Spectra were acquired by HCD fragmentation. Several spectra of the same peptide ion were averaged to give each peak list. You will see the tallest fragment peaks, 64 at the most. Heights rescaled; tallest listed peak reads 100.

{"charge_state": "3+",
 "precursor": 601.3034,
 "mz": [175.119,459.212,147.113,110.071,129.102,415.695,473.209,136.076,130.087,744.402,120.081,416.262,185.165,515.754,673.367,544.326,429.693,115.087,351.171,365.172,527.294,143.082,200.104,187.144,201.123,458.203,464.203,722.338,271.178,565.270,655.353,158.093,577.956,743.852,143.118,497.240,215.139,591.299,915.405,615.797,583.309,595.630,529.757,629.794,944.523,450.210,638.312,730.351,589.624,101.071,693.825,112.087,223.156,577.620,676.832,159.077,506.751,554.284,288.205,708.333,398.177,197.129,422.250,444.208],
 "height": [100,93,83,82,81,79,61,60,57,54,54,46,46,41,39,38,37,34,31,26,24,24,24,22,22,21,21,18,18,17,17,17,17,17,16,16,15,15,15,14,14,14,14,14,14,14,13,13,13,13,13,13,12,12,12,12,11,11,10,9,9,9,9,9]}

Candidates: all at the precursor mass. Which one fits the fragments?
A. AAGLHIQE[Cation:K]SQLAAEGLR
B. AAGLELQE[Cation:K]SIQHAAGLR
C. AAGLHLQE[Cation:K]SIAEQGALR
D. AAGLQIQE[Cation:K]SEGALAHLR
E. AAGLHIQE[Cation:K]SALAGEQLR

Option C. The b and y ion matches total 8 for A, 6 for B, 17 for C, 4 for D and 12 for E.

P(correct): 99%
Ions assigned: 101.071 (Imm-Q), 110.071 (Imm-H), 112.087 (Imm-R-17), 115.087 (a2), 143.082 (b2), 158.093 (y1-17), 175.119 (y1), 200.104 (b3), 201.123 (int SI), 271.178 (y2-17), 288.205 (y2), 416.262 (y4), 429.693 (b8^2), 464.203 (b9-18^2), 473.209 (b9^2), 527.294 (y5-17), 529.757 (b10^2), 544.326 (y5), 565.270 (b11^2), 577.620 (y16^3), 577.956 (y16^3 13C), 595.630 (parent-17^3), 629.794 (b12^2), 655.353 (y6-18), 673.367 (y6), 676.832 (y12^2), 693.825 (b13^2), 722.338 (b14^2), 744.402 (y7), 944.523 (y9)